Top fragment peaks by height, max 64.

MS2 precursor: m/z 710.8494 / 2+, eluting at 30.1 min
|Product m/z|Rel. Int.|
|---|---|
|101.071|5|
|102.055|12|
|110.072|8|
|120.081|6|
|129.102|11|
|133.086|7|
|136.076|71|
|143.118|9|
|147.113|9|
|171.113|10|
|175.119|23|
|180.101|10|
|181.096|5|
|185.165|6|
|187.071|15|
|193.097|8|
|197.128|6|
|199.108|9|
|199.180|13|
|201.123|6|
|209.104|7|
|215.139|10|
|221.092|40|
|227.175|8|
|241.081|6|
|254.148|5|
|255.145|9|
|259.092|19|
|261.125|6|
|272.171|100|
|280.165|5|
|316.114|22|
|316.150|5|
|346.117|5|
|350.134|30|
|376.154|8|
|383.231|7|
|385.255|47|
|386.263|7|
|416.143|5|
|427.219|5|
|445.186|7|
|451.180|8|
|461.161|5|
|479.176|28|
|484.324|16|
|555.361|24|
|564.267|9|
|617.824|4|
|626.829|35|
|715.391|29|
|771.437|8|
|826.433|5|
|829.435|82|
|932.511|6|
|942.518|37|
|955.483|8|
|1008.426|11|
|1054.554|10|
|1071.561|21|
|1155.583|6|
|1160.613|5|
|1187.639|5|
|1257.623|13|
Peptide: YGEEINC[Carbamidomethyl]AVIPR (confidence 99%)
Modified residues: carbamidomethylation on C7
Calculated monoisotopic mass: 1419.6816 Da
Intensity explained: 70%
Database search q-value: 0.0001
Stretches of unproven order: none
Explained peaks:
175.119 → y1 +R
272.171 → y2 +P
385.255 → y3 +I
484.324 → y4 +V
555.361 → y5 +A
715.391 → y6 +C[Carbamidomethyl]
829.435 → y7 +N
942.518 → y8 +I
1071.561 → y9 +E
1257.623 → y11 +GE
221.092 → b2 +YG
350.134 → b3 +E
479.176 → b4 +E
255.145 → y2-NH3
193.097 → a2
451.180 → a4
143.118 → internal-AV-CO
171.113 → internal-AV
187.071 → internal-GE
241.081 → internal-EE-H2O
259.092 → internal-EE
316.114 → internal-GEE
346.117 → internal-NC[Carbamidomethyl]A
445.186 → internal-NC[Carbamidomethyl]AV
102.055 → Imm-E
136.076 → Imm-Y

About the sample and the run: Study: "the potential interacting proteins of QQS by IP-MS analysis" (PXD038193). The sample was obtained from Arabidopsis thaliana. Experimental condition: material: anthers; time: flower stage 12-15; genotype: wild type; extract: anti-FLAG immunoprecipitation. Digested with trypsin. Data were collected with HCD fragmentation on LTQ.